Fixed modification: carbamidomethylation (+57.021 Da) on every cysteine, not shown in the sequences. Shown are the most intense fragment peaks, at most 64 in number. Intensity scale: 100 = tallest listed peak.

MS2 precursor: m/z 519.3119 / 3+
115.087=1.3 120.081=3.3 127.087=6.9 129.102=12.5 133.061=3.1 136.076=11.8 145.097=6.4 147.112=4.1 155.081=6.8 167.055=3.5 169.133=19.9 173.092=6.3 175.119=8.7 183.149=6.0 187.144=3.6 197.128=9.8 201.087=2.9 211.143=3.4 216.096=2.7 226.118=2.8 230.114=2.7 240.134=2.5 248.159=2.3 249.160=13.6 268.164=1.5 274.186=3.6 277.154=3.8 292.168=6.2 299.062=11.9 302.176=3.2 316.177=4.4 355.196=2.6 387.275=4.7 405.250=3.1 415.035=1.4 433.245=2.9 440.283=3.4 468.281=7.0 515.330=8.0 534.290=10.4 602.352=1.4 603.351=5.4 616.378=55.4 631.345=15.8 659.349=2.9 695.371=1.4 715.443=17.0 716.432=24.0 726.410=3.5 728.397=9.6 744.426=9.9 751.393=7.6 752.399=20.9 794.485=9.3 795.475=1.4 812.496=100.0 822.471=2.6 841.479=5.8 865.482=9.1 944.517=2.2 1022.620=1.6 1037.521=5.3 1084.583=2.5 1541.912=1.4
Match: LYKEPIPVTQLVR
Match confidence: 99%
Other contenders: nothing close
Chemical formula: C73H122N18O19; Mass error: +0.3 ppm; Matched intensity: 69%; Bonds covered: 11 of 12; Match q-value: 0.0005; Precursor neutral mass: 1554.914 Da; Order taken from the database: L1-Y2
Explained peaks: 136.08 (imm(Y)), 169.13 (int(PV-CO)), 175.12 (y1), 183.15 (int(PI-CO)), 197.13 (int(PV)), 211.14 (int(PI)), 230.11 (int(TQ)), 249.16 (a2), 274.19 (y2), 277.15 (b2), 316.18 (b5²⁺), 355.20 (int(KEP)), 387.28 (y3), 405.25 (b3), 468.28 (int(KEPI)), 515.33 (y4), 534.29 (b4), 603.35 (a5), 616.38 (y5), 631.35 (b5), 715.44 (y6), 716.43 (a6), 726.41 (b6-H2O), 744.43 (b6), 794.49 (y7-H2O), 795.48 (y7-NH3), 812.50 (y7), 841.48 (b7), 1022.62 (y9)

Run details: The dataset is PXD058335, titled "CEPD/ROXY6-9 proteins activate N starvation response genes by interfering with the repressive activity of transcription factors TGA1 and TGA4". Organism: Arabidopsis thaliana. The sample: strain: Col-0; material: root; treatment: biotin 150 µM, 1 h; extract: streptavidin pull-down of biotinylated proteins. Protease used: trypsin. Spectrometer: Q Exactive HF. The software merged each recognised isotope cluster into one peak at charge 1.